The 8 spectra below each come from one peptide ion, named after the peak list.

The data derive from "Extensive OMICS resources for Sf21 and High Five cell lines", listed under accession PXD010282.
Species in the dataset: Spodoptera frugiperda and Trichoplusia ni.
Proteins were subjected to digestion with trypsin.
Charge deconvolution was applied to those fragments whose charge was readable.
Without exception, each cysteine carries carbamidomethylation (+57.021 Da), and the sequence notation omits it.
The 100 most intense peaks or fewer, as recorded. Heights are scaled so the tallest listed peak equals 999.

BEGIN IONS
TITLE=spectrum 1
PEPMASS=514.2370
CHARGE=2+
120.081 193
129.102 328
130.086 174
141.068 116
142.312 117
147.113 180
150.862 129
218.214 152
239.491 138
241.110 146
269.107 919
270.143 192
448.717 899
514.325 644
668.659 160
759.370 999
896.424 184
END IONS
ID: MHYQSFSK, probability 0.90
Error: +0.1 ppm
Bonds covered: 3 of 7
Stretches of unproven order: Y3-S7
Fragment matches: 120.081 immonium F, 129.102 y1-18, 130.086 y1-17, 147.113 y1, 241.110 a2, 269.107 b2, 448.717 y7^2, 759.370 y6, 896.424 y7

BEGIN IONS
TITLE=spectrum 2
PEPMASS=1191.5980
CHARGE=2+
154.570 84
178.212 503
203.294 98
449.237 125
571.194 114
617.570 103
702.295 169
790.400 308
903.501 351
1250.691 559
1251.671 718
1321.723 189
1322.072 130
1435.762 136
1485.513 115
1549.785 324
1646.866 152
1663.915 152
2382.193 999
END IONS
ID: SDDSTTLLNNAPHILNNLGTGSK, probability 0.90
Error: -0.3 ppm
Bonds covered: 7 of 22
Source protein: LOW QUALITY PROTEIN: protein draper-like (LOC113500799, A0A7E5WA27)
Stretches of unproven order: S1-L8, P12-I14, N16-L18, G19-K23
Fragment matches: 449.237 y5, 702.295 b7-18, 790.400 y8, 903.501 y9, 1250.691 y12, 1321.723 y13, 1435.762 y14, 1549.785 y15, 2382.193 parent

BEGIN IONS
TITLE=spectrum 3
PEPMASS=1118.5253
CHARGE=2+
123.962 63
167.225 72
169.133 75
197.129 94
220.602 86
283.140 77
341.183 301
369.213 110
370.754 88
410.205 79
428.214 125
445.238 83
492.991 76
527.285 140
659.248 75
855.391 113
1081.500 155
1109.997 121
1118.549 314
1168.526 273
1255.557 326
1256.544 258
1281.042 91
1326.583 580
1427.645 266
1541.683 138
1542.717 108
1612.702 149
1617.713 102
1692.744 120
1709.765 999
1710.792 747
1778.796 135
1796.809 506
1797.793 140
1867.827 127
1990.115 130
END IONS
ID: VPTAASPANTASSSSSNTGSAGGTR, probability 0.90
Error: -0.1 ppm
Bonds covered: 11 of 24
Stretches of unproven order: V1-P2, T3-A4, S14-R25
Fragment matches: 169.133 a2, 197.129 b2, 283.140 internal-PAN, 341.183 internal-PTAA, 369.213 b4, 428.214 internal-PTAAS, 527.285 b6, 855.391 y19^2, 1081.500 y12, 1109.997 parent-17^2, 1168.526 y13, 1255.557 y14, 1326.583 y15, 1427.645 y16, 1541.683 y17, 1612.702 y18, 1692.744 y19-17, 1709.765 y19, 1778.796 y20-18, 1796.809 y20, 1867.827 y21

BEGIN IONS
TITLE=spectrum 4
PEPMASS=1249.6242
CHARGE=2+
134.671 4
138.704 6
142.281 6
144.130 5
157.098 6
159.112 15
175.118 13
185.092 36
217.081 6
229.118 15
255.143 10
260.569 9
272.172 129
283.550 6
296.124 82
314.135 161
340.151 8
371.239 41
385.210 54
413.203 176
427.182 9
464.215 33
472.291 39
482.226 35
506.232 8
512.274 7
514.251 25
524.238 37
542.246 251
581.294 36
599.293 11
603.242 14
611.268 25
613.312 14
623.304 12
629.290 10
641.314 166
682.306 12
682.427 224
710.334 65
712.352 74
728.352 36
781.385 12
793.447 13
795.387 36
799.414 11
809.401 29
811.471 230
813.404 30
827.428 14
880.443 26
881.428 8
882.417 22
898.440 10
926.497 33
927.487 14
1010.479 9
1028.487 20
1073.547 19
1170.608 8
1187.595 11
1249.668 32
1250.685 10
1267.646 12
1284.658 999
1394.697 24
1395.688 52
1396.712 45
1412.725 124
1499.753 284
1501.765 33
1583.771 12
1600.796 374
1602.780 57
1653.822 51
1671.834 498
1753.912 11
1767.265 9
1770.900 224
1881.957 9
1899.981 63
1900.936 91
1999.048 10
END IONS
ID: SVPSEVEVATSQPNFDEPLTVPR, probability 0.98
Error: +0.1 ppm
Bonds covered: 17 of 22
Source protein: Large subunit GTPase 1 homolog (LOC113497577, A0A7E5VXX6)
Stretches of unproven order: S1-E5, P18-L19
Fragment matches: 157.098 internal-PS-28, 159.112 a2, 175.118 y1, 185.092 internal-PS, 217.081 internal-SE, 229.118 internal-EV, 255.143 y2-17, 272.172 y2, 296.124 internal-PSE-18, 314.135 internal-PSE, 371.239 y3, 413.203 internal-VPSE, 472.291 y4, 482.226 b5-18, 542.246 internal-PSEVE, 581.294 b6-18, 599.293 b6, 603.242 internal-PNFDE, 641.314 internal-PSEVEV, 682.427 y6, 710.334 b7-18, 728.352 b7, 793.447 y7-18, 809.401 b8-18, 811.471 y7, 827.428 b8, 880.443 b9-18, 898.440 b9, 926.497 y8, 1073.547 y9, 1187.595 y10, 1267.646 y11-17, 1284.658 y11, 1394.697 y12-18, 1395.688 y12-17, 1412.725 y12, 1499.753 y13, 1583.771 y14-17, 1600.796 y14, 1653.822 y15-18, 1671.834 y15, 1753.912 y16-17, 1770.900 y16, 1881.957 y17-18, 1899.981 y17, 1999.048 y18

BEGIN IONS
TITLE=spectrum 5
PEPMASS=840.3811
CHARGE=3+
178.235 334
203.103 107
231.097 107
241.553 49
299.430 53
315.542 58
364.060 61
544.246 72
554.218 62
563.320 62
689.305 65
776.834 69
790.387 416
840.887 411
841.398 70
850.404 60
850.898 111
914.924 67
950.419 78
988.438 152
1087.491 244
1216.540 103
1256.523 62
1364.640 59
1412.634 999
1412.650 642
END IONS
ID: TEGQQFETSVPVEHCPSITGCR, probability 0.90
Error: -0.1 ppm
Bonds covered: 9 of 21
Source protein: LOW QUALITY PROTEIN: laminin subunit alpha (LOC113499980, A0A7E5W722)
Stretches of unproven order: T1-E2, G3-Q5, T8-V10, P11-V12, P16-R22
Fragment matches: 203.103 a2, 231.097 b2, 544.246 b5, 776.834 b14-17^2, 790.387 y7, 850.404 y15^2, 914.924 y16^2, 950.419 y8, 988.438 y17^2, 1087.491 y9, 1216.540 y10, 1412.634 y12

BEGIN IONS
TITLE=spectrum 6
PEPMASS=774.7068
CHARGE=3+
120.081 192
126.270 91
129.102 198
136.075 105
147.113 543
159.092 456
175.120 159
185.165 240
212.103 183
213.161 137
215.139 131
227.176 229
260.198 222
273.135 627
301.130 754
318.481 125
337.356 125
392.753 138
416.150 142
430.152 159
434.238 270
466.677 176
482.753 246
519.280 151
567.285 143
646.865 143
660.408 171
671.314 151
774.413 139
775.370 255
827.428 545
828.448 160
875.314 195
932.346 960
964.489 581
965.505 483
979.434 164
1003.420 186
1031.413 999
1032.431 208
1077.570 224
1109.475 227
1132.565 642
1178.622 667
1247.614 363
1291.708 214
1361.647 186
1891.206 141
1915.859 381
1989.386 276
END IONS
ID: HYDTDQDGVITIHYEQFLK, probability 0.99
Error: +0.9 ppm
Bonds covered: 12 of 18
Source protein: Programmed cell death protein 6 (LOC113508585, A0A7E5X4V3)
Stretches of unproven order: H1-Y2, T4-D7, Y14-Q16
Fragment matches: 120.081 immonium F, 129.102 y1-18, 136.075 immonium Y, 147.113 y1, 185.165 internal-VI-28, 213.161 internal-VI, 215.139 internal-IT, 260.198 y2, 273.135 a2, 301.130 b2, 416.150 b3, 466.677 b8^2, 482.753 y7^2, 671.314 b12-17^2, 827.428 y6, 875.314 b7, 932.346 b8, 964.489 y7, 1003.420 a9, 1031.413 b9, 1077.570 y8, 1178.622 y9, 1291.708 y10, 1915.859 b16

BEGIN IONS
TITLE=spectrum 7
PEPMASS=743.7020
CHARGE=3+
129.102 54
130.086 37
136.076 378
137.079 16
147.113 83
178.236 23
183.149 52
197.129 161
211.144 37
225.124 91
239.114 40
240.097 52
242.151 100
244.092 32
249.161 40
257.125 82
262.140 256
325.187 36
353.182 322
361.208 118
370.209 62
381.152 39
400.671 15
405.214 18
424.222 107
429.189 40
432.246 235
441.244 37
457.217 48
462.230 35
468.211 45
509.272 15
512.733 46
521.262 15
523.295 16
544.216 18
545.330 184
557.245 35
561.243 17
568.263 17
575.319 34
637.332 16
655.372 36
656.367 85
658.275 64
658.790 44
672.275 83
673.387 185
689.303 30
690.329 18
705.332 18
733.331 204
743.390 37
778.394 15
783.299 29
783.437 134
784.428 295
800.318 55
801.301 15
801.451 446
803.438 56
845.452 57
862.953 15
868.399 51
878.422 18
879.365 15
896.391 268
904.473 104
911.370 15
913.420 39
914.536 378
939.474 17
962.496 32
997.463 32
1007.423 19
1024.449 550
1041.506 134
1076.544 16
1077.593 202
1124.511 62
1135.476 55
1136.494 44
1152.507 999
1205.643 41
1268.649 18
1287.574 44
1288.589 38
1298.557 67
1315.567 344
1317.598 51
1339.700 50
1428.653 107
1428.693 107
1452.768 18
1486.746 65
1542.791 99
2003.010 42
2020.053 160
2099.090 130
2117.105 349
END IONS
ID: (pyro)-QLQDQHYQQYIQQLAVDK, probability 0.99
Error: -0.9 ppm
Bonds covered: 15 of 17
Source protein: Golgi resident protein GCP60 isoform X1 (LOC113496039, A0A7E5VRJ0)
Stretches of unproven order: Q1-L2, Q5-H6
Fragment matches: 129.102 y1-18, 130.086 y1-17, 136.076 immonium Y, 137.079 immonium Y iso1, 147.113 y1, 197.129 a2, 225.124 b2, 242.151 internal-LQ, 244.092 internal-QD, 257.125 internal-QQ, 262.140 y2, 325.187 a3, 353.182 b3, 361.208 y3, 370.209 internal-IQQ, 381.152 internal-DQH, 405.214 internal-QYI, 429.189 internal-QHY, 432.246 y4, 441.244 internal-QQLA, 468.211 b4, 512.733 b8^2, 544.216 internal-DQHY, 545.330 y5, 557.245 internal-QHYQ, 655.372 y6-18, 656.367 y6-17, 673.387 y6, 705.332 a6, 733.331 b6, 783.437 y7-18, 784.428 y7-17, 801.451 y7, 868.399 a7, 879.365 b7-17, 896.391 b7, 914.536 y8, 1007.423 b8-17, 1024.449 b8, 1077.593 y9, 1124.511 a9, 1135.476 b9-17, 1152.507 b9, 1205.643 y10, 1287.574 a10, 1288.589 a10 iso1, 1298.557 b10-17, 1315.567 b10, 1428.653 b11

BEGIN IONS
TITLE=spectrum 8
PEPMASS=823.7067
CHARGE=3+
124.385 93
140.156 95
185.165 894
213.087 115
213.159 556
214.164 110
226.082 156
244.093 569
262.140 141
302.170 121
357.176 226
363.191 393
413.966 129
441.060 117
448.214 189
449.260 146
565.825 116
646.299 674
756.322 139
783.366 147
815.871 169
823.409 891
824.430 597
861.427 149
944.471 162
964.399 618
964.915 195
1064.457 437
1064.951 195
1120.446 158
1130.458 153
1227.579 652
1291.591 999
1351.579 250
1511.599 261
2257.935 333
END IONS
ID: IVESITDSICSGGDKQESDSGER, probability 0.90
Error: +0.4 ppm
Bonds covered: 6 of 22
Stretches of unproven order: I1-V2, S4-I5, T6-I9, S11-D19, S20-R23
Fragment matches: 185.165 a2, 213.159 b2, 214.164 b2 iso1, 302.170 internal-SIT, 448.214 y4, 964.399 y18^2, 1064.457 y20^2, 1064.951 y20^2 iso1, 1351.579 y13, 1511.599 y14